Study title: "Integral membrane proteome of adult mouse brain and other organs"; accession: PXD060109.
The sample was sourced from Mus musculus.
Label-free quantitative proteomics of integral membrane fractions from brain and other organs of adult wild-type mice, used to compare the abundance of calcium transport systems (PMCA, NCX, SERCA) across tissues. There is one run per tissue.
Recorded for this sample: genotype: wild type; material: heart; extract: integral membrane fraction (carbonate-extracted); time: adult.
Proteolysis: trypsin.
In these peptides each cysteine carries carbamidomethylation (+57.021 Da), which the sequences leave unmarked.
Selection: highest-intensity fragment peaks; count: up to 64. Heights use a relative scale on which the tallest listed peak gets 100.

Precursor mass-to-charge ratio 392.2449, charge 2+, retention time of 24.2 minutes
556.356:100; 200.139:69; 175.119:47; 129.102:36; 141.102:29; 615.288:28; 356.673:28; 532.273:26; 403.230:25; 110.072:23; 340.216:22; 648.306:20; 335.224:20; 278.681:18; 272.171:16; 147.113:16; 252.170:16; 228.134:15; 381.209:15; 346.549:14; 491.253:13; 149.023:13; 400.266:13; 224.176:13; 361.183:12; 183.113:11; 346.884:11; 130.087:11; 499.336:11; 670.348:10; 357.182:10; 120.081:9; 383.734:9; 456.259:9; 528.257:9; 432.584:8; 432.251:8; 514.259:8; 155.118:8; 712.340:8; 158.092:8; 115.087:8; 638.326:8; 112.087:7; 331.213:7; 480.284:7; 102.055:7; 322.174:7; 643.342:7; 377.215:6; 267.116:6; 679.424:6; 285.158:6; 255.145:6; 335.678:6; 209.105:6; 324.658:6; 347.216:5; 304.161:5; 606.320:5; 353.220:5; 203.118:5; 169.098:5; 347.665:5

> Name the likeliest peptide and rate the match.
{"NLGVKPR": "firm"}

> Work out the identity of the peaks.
R-17 immonium at 112.087; y1-17 at 158.092; y1 at 175.119; a2 at 200.139; b2 at 228.134; y2-17 at 255.145; y2 at 272.171; y5^2 at 278.681; b3 at 285.158; y6^2 at 335.224; precursor-17^2 at 383.734; y3 at 400.266; y4 at 499.336; y5 at 556.356

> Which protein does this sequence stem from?
Alpha-mannosidase 2 (Man2a1, P27046), residues 276 to 282.

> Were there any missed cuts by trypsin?
No missed cleavages.

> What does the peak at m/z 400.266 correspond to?
Assignment for m/z 400.266: y3, i.e. the last 3 residues (KPR), charge 1+.

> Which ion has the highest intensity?
The ion y5 gives the peak at m/z 556.356; it corresponds to the last 5 residues (GVKPR), charge 1+.